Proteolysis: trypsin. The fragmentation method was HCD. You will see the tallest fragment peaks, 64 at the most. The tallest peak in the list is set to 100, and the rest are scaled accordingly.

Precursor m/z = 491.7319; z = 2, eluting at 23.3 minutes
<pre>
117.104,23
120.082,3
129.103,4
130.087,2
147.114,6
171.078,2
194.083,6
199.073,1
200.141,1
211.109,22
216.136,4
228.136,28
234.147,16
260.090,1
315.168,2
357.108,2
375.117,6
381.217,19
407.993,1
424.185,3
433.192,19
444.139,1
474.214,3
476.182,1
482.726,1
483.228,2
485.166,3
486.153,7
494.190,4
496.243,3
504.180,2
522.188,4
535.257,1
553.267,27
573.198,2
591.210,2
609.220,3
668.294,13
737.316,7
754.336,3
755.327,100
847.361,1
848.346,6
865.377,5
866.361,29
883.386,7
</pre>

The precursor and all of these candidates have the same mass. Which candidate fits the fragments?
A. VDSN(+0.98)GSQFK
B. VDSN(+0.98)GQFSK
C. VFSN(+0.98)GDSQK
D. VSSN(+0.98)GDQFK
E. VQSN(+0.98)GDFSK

VQSN(+0.98)GDFSK, labeled E. Matches (b and y ions) = 2 for A, 4 for B, 2 for C, 2 for D and 10 for E.

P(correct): 99%
Labelled peaks: immonium F 120.08, y1-H2O 129.10, y1-NH3 130.09, y1 147.11, a2 200.14, b2-NH3 211.11, y2-H2O 216.14, b2 228.14, y2 234.15, internal SN(+0.98)G 260.09, b3 315.17, internal SN(+0.98)GD 375.12, y3 381.22, y8-H2O^2+ 433.19, precursor-H2O^2+ 482.73, y4 496.24, y5-H2O 535.26, y5 553.27, y6 668.29, y7-H2O 737.32, y7 755.33, y8-H2O 865.38, y8-NH3 866.36, y8 883.39